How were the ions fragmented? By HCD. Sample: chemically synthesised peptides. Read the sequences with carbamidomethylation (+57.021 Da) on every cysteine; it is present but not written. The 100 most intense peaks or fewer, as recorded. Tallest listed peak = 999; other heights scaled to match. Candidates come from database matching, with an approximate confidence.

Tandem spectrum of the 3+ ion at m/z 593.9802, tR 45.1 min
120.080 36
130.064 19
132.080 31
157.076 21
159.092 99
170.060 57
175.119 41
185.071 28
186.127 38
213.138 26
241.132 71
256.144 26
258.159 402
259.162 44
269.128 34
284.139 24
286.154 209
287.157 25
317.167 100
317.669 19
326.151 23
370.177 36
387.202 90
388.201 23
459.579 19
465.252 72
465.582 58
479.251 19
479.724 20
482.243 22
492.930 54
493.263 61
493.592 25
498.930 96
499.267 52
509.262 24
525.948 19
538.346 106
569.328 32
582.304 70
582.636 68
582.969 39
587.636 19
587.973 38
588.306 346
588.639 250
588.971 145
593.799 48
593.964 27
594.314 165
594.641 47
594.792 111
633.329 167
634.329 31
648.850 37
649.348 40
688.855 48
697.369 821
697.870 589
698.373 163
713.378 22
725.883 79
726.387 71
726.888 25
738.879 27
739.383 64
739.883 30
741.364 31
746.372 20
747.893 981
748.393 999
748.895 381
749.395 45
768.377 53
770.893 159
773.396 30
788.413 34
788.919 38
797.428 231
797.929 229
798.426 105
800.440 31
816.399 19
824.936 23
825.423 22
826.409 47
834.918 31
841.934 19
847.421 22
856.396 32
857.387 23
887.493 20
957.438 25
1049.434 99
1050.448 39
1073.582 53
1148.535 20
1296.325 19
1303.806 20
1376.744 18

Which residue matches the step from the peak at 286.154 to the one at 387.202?
The spacing of 101.048 matches threonine (T), whose residue mass is 101.048.

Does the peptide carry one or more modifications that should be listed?
None to report.

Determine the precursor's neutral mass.
1778.919 Da, where the mass equals 3 times (m/z − 1.00728).

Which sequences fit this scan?
WVTPAGRPDFDHLLR [99%]

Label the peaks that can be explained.
y1 175.12
y4 538.35
y6 800.44
y12 2+ 697.37
y12 3+ 465.25
y13 2+ 747.89
y13 3+ 498.93
y14 2+ 797.43
b2 286.15
b3 387.20
y12-NH3 2+ 688.86
y13-NH3 2+ 739.38
y14-NH3 2+ 788.92
a2 258.16
parent-H2O 3+ 587.97
parent-NH3 3+ 588.31
Imm-F 120.08
Imm-W 159.09
a2 13C 259.16
b2 13C 287.16
b3 13C 388.20
y12 3+ 13C 465.58
y13 3+ 13C 499.27
parent-NH3 3+ 13C 588.64
parent-NH3 3+ 13C2 588.97
y12 2+ 13C 697.87
y12 2+ 13C2 698.37
y13-NH3 2+ 13C 739.88
y13 2+ 13C 748.39
y13 2+ 13C2 748.90
y13 2+ 13C3 749.40
y14 2+ 13C 797.93
y14 2+ 13C2 798.43